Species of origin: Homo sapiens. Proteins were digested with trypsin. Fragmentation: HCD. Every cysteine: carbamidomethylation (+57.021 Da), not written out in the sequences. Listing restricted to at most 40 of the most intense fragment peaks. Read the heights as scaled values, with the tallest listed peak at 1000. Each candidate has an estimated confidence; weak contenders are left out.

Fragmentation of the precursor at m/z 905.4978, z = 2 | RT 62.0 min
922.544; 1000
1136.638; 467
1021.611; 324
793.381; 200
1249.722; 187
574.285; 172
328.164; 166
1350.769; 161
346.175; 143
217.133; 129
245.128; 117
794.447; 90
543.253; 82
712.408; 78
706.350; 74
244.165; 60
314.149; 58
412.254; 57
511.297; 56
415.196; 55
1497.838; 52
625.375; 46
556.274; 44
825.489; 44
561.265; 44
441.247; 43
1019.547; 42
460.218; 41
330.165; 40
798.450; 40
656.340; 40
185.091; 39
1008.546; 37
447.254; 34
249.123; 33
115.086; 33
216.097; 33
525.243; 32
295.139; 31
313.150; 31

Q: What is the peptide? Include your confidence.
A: AGSPFTIDVPISGRPAPK, very high

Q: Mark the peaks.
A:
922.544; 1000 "y9"
1136.638; 467 "y11"
1021.611; 324 "y10"
793.381; 200 "?"
1249.722; 187 "y12"
574.285; 172 "PFTID internal"
328.164; 166 "PFT-H2O internal"
1350.769; 161 "y13"
346.175; 143 "PFT internal"
217.133; 129 "PF-CO internal"
245.128; 117 "PF internal"
794.447; 90 "?"
543.253; 82 "b6-H2O"
712.408; 78 "y7"
706.350; 74 "?"
244.165; 60 "y2"
314.149; 58 "?"
412.254; 57 "y4"
511.297; 56 "PISGR internal"
415.196; 55 "?"
1497.838; 52 "y14"
625.375; 46 "y6"
556.274; 44 "?"
825.489; 44 "y8"
561.265; 44 "b6"
441.247; 43 "?"
1019.547; 42 "?"
460.218; 41 "b5"
330.165; 40 "TID internal"
798.450; 40 "?"
656.340; 40 "b7-H2O"
185.091; 39 "SP internal"
1008.546; 37 "?"
447.254; 34 "?"
249.123; 33 "FT internal"
115.086; 33 "?"
216.097; 33 "b3"
525.243; 32 "?"
295.139; 31 "b4-H2O"
313.150; 31 "b4"